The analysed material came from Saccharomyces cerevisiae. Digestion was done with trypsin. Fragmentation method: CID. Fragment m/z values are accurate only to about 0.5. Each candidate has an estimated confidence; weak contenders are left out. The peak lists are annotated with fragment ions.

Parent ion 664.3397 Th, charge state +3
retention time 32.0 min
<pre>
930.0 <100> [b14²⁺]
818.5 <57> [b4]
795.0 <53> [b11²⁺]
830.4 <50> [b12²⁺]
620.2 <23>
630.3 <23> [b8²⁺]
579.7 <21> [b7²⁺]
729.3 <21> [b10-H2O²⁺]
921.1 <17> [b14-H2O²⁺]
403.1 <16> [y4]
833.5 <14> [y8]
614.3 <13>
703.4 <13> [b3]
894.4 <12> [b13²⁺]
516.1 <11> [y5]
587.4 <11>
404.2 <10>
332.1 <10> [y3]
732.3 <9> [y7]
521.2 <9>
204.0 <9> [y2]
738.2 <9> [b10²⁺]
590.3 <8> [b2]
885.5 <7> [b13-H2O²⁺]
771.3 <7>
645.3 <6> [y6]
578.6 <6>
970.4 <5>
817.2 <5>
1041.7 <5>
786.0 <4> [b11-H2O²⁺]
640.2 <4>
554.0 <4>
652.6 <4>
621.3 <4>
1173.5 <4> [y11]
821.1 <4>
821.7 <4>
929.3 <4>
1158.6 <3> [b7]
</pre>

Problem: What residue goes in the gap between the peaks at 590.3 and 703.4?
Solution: Observed difference: 113.1. Matching residue: leucine or isoleucine (L/I). Residue mass: 113.1.

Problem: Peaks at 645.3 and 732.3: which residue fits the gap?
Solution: Gap of 87.0 observed, consistent with residue mass 87.0 for serine (S).

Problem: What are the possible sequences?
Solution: [iTRAQ8plex]-VWLDPNETSEIAQAN (prob. 99%)

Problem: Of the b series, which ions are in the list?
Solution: b2, b3, b4, b7, b8, b10, b11, b12, b13 and b14.

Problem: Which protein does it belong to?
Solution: Large ribosomal subunit protein eL19A (RPL19A, P0CX82), residues 22 to 36.

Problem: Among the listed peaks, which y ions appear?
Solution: y2, y3, y4, y5, y6, y7, y8 and y11.

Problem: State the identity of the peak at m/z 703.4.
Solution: It is b3 at m/z 703.4: the first 3 residues (VWL), charge 1+.